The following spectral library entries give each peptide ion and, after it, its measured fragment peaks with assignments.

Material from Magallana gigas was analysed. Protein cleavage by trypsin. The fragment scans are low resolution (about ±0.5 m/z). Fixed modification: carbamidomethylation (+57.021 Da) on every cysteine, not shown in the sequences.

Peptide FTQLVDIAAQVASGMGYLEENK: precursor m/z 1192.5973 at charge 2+
519.27 24.7 "y4"
632.36 28.0 "y5"
795.47 11.7 "y6"
799.48 9.9 "b7-18"
817.39 21.7 "b7"
852.37 82.2 "y7"
853.28 14.3 "y7 13C"
870.41 14.2 "b8-18"
888.52 26.3 "b8"
959.59 15.8 "b9"
974.67 11.2
983.62 27.3 "y8"
1040.42 68.7 "y9"
1041.43 23.6 "y9 13C"
1080.27 11.6
1087.49 33.6 "b10"
1109.44 12.8 "y10-18"
1110.45 10.6 "y10-18 13C"
1127.49 100.0 "y10"
1128.46 27.6 "y10 13C"
1134.57 11.8
1151.46 14.1
1161.33 13.9
1168.61 19.3 "b11-18"
1169.61 11.2
1174.28 13.3
1175.16 18.7
1178.40 10.8
1181.62 15.2
1198.61 15.7 "y11"
1248.98 15.8
1257.56 44.4 "b12"
1258.58 22.1 "b12 13C"
1279.62 10.6 "y12-18"
1296.59 11.5
1297.64 41.7 "y12"
1298.67 18.0 "y12 13C"
1326.74 9.9 "b13-18"
1341.75 11.6
1344.69 27.1 "b13"
1345.89 14.1 "b13 13C"
1383.62 9.9 "b14-18"
1393.00 11.6
1408.43 13.8
1417.91 10.6
1420.26 10.6
1425.61 40.2 "y13"
1426.76 27.7 "y13 13C"
1496.53 71.2 "y14"
1497.70 17.0 "y14 13C"
1500.35 10.1
1532.75 42.3 "b15"
1533.84 24.4 "b15 13C"
1567.71 60.8 "y15"
1568.82 21.9 "y15 13C"
1589.78 12.1 "b16"
1624.68 10.5
1752.92 16.8 "b17"
1795.93 28.8 "y17"
1866.17 16.0
1867.20 16.9
1985.81 13.1
1995.99 9.9
1996.95 19.0
How sure: 99%

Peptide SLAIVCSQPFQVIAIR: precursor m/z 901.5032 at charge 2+
359.32 14.0 "y3"
367.32 4.2 "b4-18"
385.27 5.7 "b4"
466.29 7.8 "b5-18"
472.33 12.6 "y4"
484.31 6.6 "b5"
531.25 2.9
571.37 11.2 "y5"
626.31 3.1 "b6-18"
644.33 6.0 "b6"
659.29 2.8
660.00 2.9 "y11^2"
699.48 5.7 "y6"
709.46 6.3 "y12^2"
713.41 3.9 "b7-18"
731.40 5.7 "b7"
760.45 3.3
766.10 5.4 "y13^2"
801.56 4.2 "y14^2"
816.40 2.8
820.02 3.4
820.63 14.4
821.35 3.6
839.29 2.9
841.43 11.1 "b8-18"
842.47 4.6
844.10 7.8
846.79 8.1
847.54 3.8
859.41 25.1 "b8"
860.33 7.1 "b8 13C"
883.58 8.3
889.12 3.6
892.07 3.7
943.59 100.0 "y8"
944.57 34.3 "y8 13C"
956.59 3.0 "b9"
973.81 3.5
1016.33 3.1
1030.07 2.9
1030.89 2.9
1055.20 3.2
1071.59 19.3 "y9"
1072.61 8.9 "y9 13C"
1104.81 2.9
1158.65 28.4 "y10"
1159.63 8.6 "y10 13C"
1209.64 3.8
1231.72 8.5 "b11"
1270.61 7.9
1271.68 6.6
1272.61 2.8
1301.71 2.9 "y11-17"
1318.64 35.0 "y11"
1319.65 20.0 "y11 13C"
1330.62 8.3 "b12"
1331.64 4.5 "b12 13C"
1417.75 22.1 "y12"
1418.83 10.3 "y12 13C"
1443.69 16.5 "b13"
1444.77 8.2 "b13 13C"
1514.70 4.7 "b14"
1627.85 9.2 "b15"
1628.92 9.5 "b15 13C"
How sure: 99%

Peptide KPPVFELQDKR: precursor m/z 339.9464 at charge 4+
115.13 1.8
120.11 7.5 "immonium F"
143.15 4.3
169.13 2.9
175.13 5.1 "y1"
189.06 2.8
197.70 16.4
211.61 7.1
226.18 14.9 "b2"
227.26 2.9
233.20 7.6
249.21 6.8
261.18 7.3
262.36 2.1
263.30 2.9
268.81 2.5
271.33 4.0
277.13 7.4
278.23 2.4
285.39 7.6
288.31 2.1
290.25 1.9
306.50 2.9
312.67 42.0 "y7^3"
321.30 2.1
322.35 4.0
323.31 12.8 "b3"
324.36 1.9
327.77 2.1
330.61 29.6 "y5^2"
331.36 16.6
333.61 6.7
334.43 2.3
349.86 2.0
371.99 1.9
378.02 49.1 "y9^3"
378.77 1.9
385.94 5.5
387.45 3.6
389.32 2.9
394.92 43.3 "y6^2"
396.32 2.4
397.27 2.6
402.28 13.8
403.36 3.3
405.39 1.8
416.28 2.7
418.33 16.7 "y3"
419.32 3.9 "y3 13C"
422.34 18.8 "b4"
423.36 3.0 "b4 13C"
450.41 3.8
452.68 2.5
453.67 2.1
460.34 4.7
468.40 100.0 "y7^2"
469.37 3.8
504.29 3.0
508.29 3.1
515.38 1.9
531.26 2.2
536.35 11.2
537.34 2.8
581.31 3.9
How sure: 95%

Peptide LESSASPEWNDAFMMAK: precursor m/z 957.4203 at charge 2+
349.26 3.1 "y3"
470.36 4.5 "b5-18"
480.28 7.2 "y4"
488.30 2.6 "b5"
512.32 2.3
521.28 2.5
522.25 2.2
539.20 8.3
540.26 3.0
557.23 9.8 "b6-18"
558.23 2.4
575.25 7.3 "b6"
627.30 6.9 "y5"
670.57 11.6 "y11^2"
698.33 5.0 "y6"
699.37 2.5 "y6 13C"
714.03 7.7 "y12^2"
783.37 4.6 "b8-18"
784.57 2.9
788.04 7.8
793.52 2.4
801.32 2.5 "b8"
813.46 4.9 "y7"
814.58 2.5 "y7 13C"
827.67 10.2
828.67 3.1
836.58 19.9 "y15^2"
837.37 2.4
844.61 3.3
861.03 3.1
862.20 3.3
901.91 3.1
922.53 2.9
927.43 12.0 "y8"
928.40 5.5 "y8 13C"
930.64 4.2
939.71 15.4
940.48 6.5
942.90 2.7
948.61 18.4 "parent-18^2"
1042.55 4.3
1079.95 2.4
1113.56 11.4 "y9"
1114.50 5.3 "y9 13C"
1216.48 2.7 "b11"
1242.49 7.1 "y10"
1243.53 3.7 "y10 13C"
1287.65 3.5 "b12"
1339.60 100.0 "y11"
1340.61 64.8 "y11 13C"
1341.57 17.7
1426.61 34.6 "y12"
1427.60 19.0 "y12 13C"
1428.56 8.2
1434.65 4.4 "b13"
1435.60 2.2 "b13 13C"
1497.68 4.8 "y13"
1498.65 3.3 "y13 13C"
1547.65 2.7 "b14-18"
1565.67 2.8 "b14"
1566.65 2.9 "y14-18"
1696.78 2.8 "b15"
1767.80 3.0 "b16"
1768.83 2.8 "b16 13C"
How sure: 99%

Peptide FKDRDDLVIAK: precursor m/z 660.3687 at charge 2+
218.13 27.4 "y2"
313.23 6.9 "y3-18"
331.30 35.0 "y3"
391.26 8.8 "b3"
430.43 8.9
445.86 6.9 "b7^2"
465.38 20.7 "y8^2"
481.37 33.2
488.38 7.1
494.52 9.9
495.25 29.0 "b8^2"
495.93 22.7
502.43 16.7
508.36 12.3
522.54 10.5
530.96 40.8
537.92 53.9
538.90 10.1
543.35 61.8 "y5"
544.38 11.0 "y5 13C"
551.91 60.9 "b9^2"
564.79 13.4
565.39 6.9
573.13 14.5
587.43 68.8
595.64 8.0
596.31 9.0
616.67 8.2
627.55 7.1
634.41 9.8
641.73 6.9
642.54 19.6
643.39 15.0
651.20 73.8 "parent-18^2"
651.99 53.0
677.40 8.0
777.36 62.6 "b6"
778.43 36.3 "b6 13C"
788.92 6.9
853.47 18.4
876.47 12.6
890.46 16.5 "b7"
891.48 9.0 "b7 13C"
927.07 8.0
929.59 14.0 "y8"
930.60 8.3 "y8 13C"
961.50 12.5 "a8"
962.50 9.2
963.38 7.0
964.42 9.6
987.40 10.4
988.38 40.5
989.45 93.8 "b8"
990.49 42.1 "b8 13C"
1060.52 17.4
1061.56 7.8
1074.45 12.0
1075.56 9.1
1102.55 100.0 "b9"
1103.55 51.3 "b9 13C"
1104.54 12.4
1173.60 53.1 "b10"
1174.62 36.2 "b10 13C"
1191.68 9.1
How sure: 99%